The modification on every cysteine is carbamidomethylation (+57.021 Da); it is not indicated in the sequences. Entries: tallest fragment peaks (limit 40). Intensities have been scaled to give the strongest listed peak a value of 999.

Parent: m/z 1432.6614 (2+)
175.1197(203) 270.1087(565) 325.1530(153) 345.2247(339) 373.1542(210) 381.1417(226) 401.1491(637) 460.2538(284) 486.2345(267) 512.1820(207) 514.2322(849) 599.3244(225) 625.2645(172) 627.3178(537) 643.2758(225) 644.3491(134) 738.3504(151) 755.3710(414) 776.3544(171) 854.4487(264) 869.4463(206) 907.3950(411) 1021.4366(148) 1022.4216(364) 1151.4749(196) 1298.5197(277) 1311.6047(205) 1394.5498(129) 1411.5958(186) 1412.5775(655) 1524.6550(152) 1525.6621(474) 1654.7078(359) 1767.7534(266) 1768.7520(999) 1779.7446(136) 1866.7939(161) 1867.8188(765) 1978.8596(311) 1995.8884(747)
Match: IEPGDMLLQVNEINFEN(+0.98)MSNDDAVR
Confidence: near certain
Modifications: deamidation on N17 | Theoretical neutral mass: 2863.3004 Da | Explained intensity: 73% | Cleavages seen: 15 of 24 | Precursor neutral mass: 2863.308 Da | Stretches of unproven order: I1-E2, P3-M6, N14-F15, S19-D21, A23-V24
Identified fragments:
175.1197(203)(y1) 270.1087(565)(PGD internal) 325.1530(153)(?) 345.2247(339)(y3) 373.1542(210)(?) 381.1417(226)(?) 401.1491(637)(PGDM internal) 460.2538(284)(y4) 486.2345(267)(?) 512.1820(207)(?) 514.2322(849)(PGDML internal) 599.3244(225)(?) 625.2645(172)(b6-H2O) 627.3178(537)(PGDMLL internal) 643.2758(225)(b6) 644.3491(134)(?) 738.3504(151)(b7-H2O) 755.3710(414)(?) 776.3544(171)(y7) 854.4487(264)(?) 869.4463(206)(b8) 907.3950(411)(y8) 1021.4366(148)(?) 1022.4216(364)(y9) 1151.4749(196)(y10) 1298.5197(277)(?) 1311.6047(205)(y23++) 1394.5498(129)(?) 1411.5958(186)(?) 1412.5775(655)(y12) 1524.6550(152)(?) 1525.6621(474)(y13) 1654.7078(359)(y14) 1767.7534(266)(?) 1768.7520(999)(y15) 1779.7446(136)(?) 1866.7939(161)(?) 1867.8188(765)(y16) 1978.8596(311)(y17-NH3) 1995.8884(747)(y17)

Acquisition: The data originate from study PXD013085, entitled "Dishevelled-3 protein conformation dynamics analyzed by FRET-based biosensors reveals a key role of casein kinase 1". The sample under study is from Homo sapiens. Sample conditions: strain: HEK293; material: immunoprecipitated FLAG-DVL3 gel band from cells; genotype: FLAG-DVL3 overexpression; extract: TiO2 phosphopeptide enrichment; method: nanoLC-MS/MS DDA HCD, 65 min gradient. The peptides come from proteins digested with trypsin. The peptide ions were fragmented by HCD.